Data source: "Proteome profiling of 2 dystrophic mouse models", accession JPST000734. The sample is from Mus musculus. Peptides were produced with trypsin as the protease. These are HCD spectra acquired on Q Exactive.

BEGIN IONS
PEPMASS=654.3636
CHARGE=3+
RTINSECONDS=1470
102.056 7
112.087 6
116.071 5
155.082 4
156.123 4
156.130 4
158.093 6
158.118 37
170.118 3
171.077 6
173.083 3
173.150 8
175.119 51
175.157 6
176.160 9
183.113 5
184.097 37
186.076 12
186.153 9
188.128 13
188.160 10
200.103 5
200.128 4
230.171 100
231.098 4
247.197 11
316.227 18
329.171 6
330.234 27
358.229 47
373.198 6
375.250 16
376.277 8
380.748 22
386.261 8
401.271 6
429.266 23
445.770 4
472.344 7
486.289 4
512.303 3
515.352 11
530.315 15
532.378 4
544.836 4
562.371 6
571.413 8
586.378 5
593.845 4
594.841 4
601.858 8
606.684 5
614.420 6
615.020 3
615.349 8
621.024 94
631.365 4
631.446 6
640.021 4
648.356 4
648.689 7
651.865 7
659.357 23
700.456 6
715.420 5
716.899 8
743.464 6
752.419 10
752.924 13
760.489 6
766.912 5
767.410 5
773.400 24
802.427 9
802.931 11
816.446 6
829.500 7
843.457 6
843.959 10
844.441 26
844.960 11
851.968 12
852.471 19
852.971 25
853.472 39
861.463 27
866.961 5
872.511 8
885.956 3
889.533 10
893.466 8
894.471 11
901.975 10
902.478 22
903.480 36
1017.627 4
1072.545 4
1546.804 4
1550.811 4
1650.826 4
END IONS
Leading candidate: (+229.16)-QATENAK(+100.02)EEVK(+229.16)R 85%
Mods: a TMT 6/10/11-plex tag on the N-terminus, succinylation on K7 and a TMT 6/10/11-plex tag on K11 | Precursor mass error: +3.0 ppm | Explained intensity: 43% | Observed mass: 1960.069 Da
Fragment ions: 230.171 is tag ion | 175.119 is y1+ | 358.229 is b1+ | 330.234 is a1+ | 844.441 is b6+ | 773.400 is b5+ | 429.266 is b2+ | 659.357 is b4+ | 380.748 is y4++ | 316.227 is y3++ | 530.315 is b3+ | 802.931 is y11++ 13C | 515.352 is y2-NH3+ | 889.533 is y5+ | 802.427 is y11++ | 872.511 is y5-NH3+ | 651.865 is y8++ | 102.056 is immonium E | 648.689 is precursor-NH3+++ | 112.087 is immonium R-NH3 | 631.446 is y3+ | 158.093 is y1-NH3+ | 401.271 is a2+ | 614.420 is y3-NH3+ | 760.489 is y4+ | 743.464 is y4-NH3+ | 816.446 is a6+ | 767.410 is y10++ 13C | 715.420 is EEVK(+229.16) internal | 766.912 is y10++ | 586.378 is EVK(+229.16) internal | 631.365 is a4+ | 648.356 is precursor-H2O+++ | 532.378 is y2+ | 594.841 is y7++ | 1072.545 is b7+ | 512.303 is b3-H2O+